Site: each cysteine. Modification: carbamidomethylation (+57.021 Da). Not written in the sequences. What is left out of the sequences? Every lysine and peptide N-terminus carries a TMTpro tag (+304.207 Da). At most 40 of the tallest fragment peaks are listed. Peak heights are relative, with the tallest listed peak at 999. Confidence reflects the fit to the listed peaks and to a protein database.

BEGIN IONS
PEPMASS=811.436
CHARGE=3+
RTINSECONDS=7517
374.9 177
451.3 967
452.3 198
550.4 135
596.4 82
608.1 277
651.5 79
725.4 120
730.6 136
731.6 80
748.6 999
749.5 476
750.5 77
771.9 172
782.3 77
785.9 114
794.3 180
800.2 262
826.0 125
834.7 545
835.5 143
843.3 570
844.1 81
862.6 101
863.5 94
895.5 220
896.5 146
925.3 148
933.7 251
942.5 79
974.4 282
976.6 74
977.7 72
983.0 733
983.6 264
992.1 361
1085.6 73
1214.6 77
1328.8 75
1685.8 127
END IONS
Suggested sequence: GFSEGLW[Trp->Kynurenin]EIENNPTVK 90%
Modified residues: oxidation to kynurenine on W7
Elemental formula: C97[13C]14H172N22[15N]4O34
Theoretical neutral mass: 2431.2880 Da
Explained intensity: 57%
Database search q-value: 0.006
Protein: Hepatoma-derived growth factor (HDGF, P51858)
Residues: 81-96
Species: Homo sapiens
Observed mass: 2431.286 Da
Residues the ladder does not order: G1-S3, I9-E10
Labelled peaks: 374.9 [y4^2], 451.3 [y1], 452.3 [y1 M+1], 550.4 [y2], 596.4 [b3], 608.1 [b8^2], 651.5 [y3], 725.4 [b4], 730.6 [y4-H2O], 731.6 [y4-H2O M+1], 748.6 [y4], 749.5 [y4 M+1], 782.3 [b5], 785.9 [b11^2], 826.0 [y11^2], 843.3 [b12^2], 862.6 [y5], 895.5 [b6], 896.5 [b6 M+1], 976.6 [y6], 1085.6 [b7], 1214.6 [b8]

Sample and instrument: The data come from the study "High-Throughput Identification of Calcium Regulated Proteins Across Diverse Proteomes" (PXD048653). The sample was sourced from Homo sapiens. The protease here was trypsin. How were the spectra acquired? On Orbitrap Eclipse, using CID. Low-resolution MS/MS; allow 0.5 m/z on fragment masses.